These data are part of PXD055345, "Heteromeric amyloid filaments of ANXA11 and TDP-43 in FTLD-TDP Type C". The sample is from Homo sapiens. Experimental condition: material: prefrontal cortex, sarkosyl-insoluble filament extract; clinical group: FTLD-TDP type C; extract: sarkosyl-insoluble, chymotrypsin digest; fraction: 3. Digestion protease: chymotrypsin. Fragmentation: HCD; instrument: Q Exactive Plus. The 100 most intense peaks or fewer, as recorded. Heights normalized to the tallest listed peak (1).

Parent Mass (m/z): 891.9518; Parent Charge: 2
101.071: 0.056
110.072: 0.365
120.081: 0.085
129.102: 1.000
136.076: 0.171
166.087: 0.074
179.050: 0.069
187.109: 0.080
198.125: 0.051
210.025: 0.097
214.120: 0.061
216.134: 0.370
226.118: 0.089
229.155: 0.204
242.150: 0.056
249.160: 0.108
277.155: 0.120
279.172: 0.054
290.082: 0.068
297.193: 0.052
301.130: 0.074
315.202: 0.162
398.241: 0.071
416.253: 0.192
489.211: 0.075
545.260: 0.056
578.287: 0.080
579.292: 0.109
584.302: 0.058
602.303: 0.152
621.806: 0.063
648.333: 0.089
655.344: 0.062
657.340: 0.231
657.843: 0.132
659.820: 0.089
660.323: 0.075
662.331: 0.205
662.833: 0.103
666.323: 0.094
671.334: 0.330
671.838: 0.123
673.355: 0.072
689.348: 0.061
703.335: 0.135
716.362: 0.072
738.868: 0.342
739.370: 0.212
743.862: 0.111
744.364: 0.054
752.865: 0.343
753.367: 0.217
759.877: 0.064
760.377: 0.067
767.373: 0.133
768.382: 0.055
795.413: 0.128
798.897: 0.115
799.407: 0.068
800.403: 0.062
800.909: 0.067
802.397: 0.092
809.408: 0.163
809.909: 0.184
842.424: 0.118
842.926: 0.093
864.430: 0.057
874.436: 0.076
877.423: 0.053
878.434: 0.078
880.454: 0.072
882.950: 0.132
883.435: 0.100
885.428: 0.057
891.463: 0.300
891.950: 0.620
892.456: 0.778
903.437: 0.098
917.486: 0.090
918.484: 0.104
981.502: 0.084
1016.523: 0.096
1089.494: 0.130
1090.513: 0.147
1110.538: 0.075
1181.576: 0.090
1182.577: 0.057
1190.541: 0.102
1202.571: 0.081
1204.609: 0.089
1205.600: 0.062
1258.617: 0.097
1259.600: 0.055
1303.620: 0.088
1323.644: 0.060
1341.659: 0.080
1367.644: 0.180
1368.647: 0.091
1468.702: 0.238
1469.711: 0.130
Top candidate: VSKTGEAETITSHYLF, high
Modifications: none | Elemental formula: C80H123N19O27 | Calculated mass: 1781.8836 Da | Precursor error: +3.1 ppm | Matched intensity: 61% | Protein match: ER lumen protein-retaining receptor 1 (KDELR1, P24390) | Protein positions: 138-153 | Neutral mass: 1781.889 Da | Specificity: one end was not made by the enzyme
Marked peaks: p^2 isotope (892.456) | p^2 (891.950) | int. SK (216.134) | imm. H (110.072) | b14^2 (752.865) | b13^2 (671.334) | y13 (1468.702) | b14^2 isotope (753.367) | b13-H2O^2 (662.331) | b4 (416.253) | b15^2 isotope (809.909) | y12 (1367.644) | imm. Y (136.076) | b15^2 (809.408) | b3 (315.202) | b6 (602.303) | y6 (767.373) | p-H2O^2 (882.950) | y13 isotope (1469.711) | b13^2 isotope (671.838) | int. YL (277.155) | y15^2 (842.424) | y14^2 (798.897) | b14-H2O^2 (743.862) | y4 (579.292) | int. YL-CO (249.160) | b13-H2O^2 isotope (662.833) | p-NH3^2 (883.435) | b9 (903.437) | b10 (1016.523) | y5 (666.323) | y15^2 isotope (842.926) | b8 (802.397) | y12 isotope (1368.647) | y10 (1181.576) | b12 (1204.609) | imm. F (120.081) | y8 (981.502) | b2 (187.109) | b13 (1341.659) | int. TSHY (489.211) | y9 (1110.538) | int. HY (301.130) | y1 (166.087) | y7 (880.454) | b7 (673.355) | b4-H2O (398.241) | b15-NH3^2 (800.909) | b7-H2O (655.344) | b13-H2O (1323.644) | b6-H2O (584.302) | y10 isotope (1182.577) | b9-H2O (885.428) | y6 isotope (768.382) | b14-H2O^2 isotope (744.364) | y2 (279.172) | b3-H2O (297.193) | int. SK-H2O (198.125)